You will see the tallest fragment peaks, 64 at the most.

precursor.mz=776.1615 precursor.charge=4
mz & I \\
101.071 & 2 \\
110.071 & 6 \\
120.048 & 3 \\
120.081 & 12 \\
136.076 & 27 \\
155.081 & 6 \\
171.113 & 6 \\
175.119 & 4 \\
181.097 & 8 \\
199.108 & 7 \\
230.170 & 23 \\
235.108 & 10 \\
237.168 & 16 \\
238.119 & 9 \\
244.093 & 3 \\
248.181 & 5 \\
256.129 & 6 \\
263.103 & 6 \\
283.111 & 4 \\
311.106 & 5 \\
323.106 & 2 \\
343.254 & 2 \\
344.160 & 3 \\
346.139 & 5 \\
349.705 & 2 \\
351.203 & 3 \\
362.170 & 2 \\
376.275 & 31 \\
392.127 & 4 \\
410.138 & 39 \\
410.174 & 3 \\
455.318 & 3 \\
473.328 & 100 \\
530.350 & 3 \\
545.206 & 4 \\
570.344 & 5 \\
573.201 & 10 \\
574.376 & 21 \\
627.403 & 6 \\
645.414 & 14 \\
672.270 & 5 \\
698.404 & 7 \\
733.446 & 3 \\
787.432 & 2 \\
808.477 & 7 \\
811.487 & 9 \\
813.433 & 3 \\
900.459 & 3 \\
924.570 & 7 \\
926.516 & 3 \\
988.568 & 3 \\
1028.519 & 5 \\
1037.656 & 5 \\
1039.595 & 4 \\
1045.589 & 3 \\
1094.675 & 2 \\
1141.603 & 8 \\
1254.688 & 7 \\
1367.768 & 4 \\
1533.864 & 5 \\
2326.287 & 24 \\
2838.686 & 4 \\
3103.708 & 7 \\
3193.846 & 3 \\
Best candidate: DFM(+15.99)YVSQDPK(+229.16)DQLLLGPTYATPK(+229.16)
P(correct): 90%
Elemental formula: C136[13C]8H223N29[15N]2O42S; Calculated monoisotopic mass: 3100.6197 Da; Precursor error: -0.9 ppm; Matched intensity: 82%; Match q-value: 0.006; Source protein: Trifunctional enzyme subunit beta, mitochondrial (HADHB, P55084); Observed mass: 3100.617 Da; Residues whose order the peaks leave open: D1-F2, S6-T18
Ions assigned:
* 101.071 = immonium Q
* 120.081 = immonium F
* 136.076 = immonium Y
* 155.081 = int(GP)
* 171.113 = int(LG)
* 181.097 = int(PT-18)
* 199.108 = int(PT)
* 230.170 = whole tag
* 235.108 = a2
* 237.168 = y2^2
* 238.119 = int(GPT-18)
* 244.093 = int(QD)
* 256.129 = int(GPT)
* 263.103 = b2
* 283.111 = int(M(+15.99)Y-28)
* 311.106 = int(M(+15.99)Y)
* 344.160 = int(PTY-18)
* 346.139 = b3-64
* 362.170 = int(PTY)
* 376.275 = y1
* 392.127 = b3-18
* 410.138 = b3
* 410.174 = int(M(+15.99)YV)
* 455.318 = y2-18
* 473.328 = y2
* 545.206 = a4
* 570.344 = int(DPK(+229.16))
* 573.201 = b4
* 574.376 = y3
* 627.403 = y4-18
* 645.414 = y4
* 672.270 = b5
* 698.404 = int(QDPK(+229.16))
* 808.477 = y5
* 811.487 = int(PK(+229.16)DQL)
* 924.570 = int(PK(+229.16)DQLL)
* 988.568 = y7-18
* 1045.589 = y8-18
* 2326.287 = y17-17

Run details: Origin (species): Homo sapiens. Experimental condition: material: esophageal biopsy; multiplexed: Barrett's esophagus, paired adjacent normal and non-Barrett's control biopsies. Protein cleavage by trypsin. Acquisition instrument: Q Exactive HF-X. Note that fragments of known charge are reported as if singly charged.